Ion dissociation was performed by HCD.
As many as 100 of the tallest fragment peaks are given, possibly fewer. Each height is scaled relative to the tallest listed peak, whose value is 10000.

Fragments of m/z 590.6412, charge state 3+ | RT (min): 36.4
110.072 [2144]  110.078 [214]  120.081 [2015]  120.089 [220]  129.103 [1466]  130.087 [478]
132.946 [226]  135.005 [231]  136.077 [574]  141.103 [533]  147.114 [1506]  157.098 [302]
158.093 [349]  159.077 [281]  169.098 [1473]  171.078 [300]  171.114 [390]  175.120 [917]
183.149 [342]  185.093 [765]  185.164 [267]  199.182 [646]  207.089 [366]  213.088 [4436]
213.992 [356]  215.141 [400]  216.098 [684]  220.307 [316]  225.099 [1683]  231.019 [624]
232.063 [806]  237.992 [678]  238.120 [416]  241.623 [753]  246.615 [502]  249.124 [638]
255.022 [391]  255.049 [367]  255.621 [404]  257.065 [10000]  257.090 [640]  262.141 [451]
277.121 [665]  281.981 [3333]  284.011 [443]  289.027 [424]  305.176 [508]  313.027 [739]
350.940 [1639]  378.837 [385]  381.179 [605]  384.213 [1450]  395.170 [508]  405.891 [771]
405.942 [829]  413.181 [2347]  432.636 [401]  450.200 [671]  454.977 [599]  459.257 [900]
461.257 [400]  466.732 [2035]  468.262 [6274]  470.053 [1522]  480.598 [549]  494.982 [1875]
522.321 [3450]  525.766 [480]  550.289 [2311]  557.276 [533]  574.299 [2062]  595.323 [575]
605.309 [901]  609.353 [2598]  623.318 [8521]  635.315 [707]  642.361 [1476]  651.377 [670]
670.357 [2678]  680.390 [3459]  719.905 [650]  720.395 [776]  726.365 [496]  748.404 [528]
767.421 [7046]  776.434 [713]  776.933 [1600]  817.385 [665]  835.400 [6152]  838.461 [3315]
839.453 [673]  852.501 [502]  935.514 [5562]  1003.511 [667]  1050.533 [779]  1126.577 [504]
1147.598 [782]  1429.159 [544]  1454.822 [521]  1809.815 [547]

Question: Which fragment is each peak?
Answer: 175.120 (y1) | 522.321 (y4) | 609.353 (y5) | 305.176 (y5(2+)) | 680.390 (y6) | 767.421 (y7) | 384.213 (y7(2+)) | 838.461 (y8) | 935.514 (y9) | 468.262 (y9(2+)) | 1050.533 (y10) | 525.766 (y10(2+)) | 1147.598 (y11) | 574.299 (y11(2+)) | 225.099 (b2) | 413.181 (b4) | 255.621 (b5(2+)) | 623.318 (b6) | 835.400 (b8) | 466.732 (b9(2+)) | 158.093 (y1-NH3) | 459.257 (y9-H2O(2+)) | 670.357 (y13-H2O(2+)) | 207.089 (b2-H2O) | 395.170 (b4-H2O) | 246.615 (b5-H2O(2+)) | 605.309 (b6-H2O) | 817.385 (b8-H2O) | 595.323 (a6) | 141.103 (PA-CO internal) | 157.098 (SP-CO internal) | 159.077 (AS internal) | 169.098 (PA internal) | 185.093 (SP internal) | 213.088 (PD internal) | 381.179 (PDPA internal) | 110.072 (imm(H))

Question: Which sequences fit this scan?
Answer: HSTSPLPDPASASPLHR (almost certain)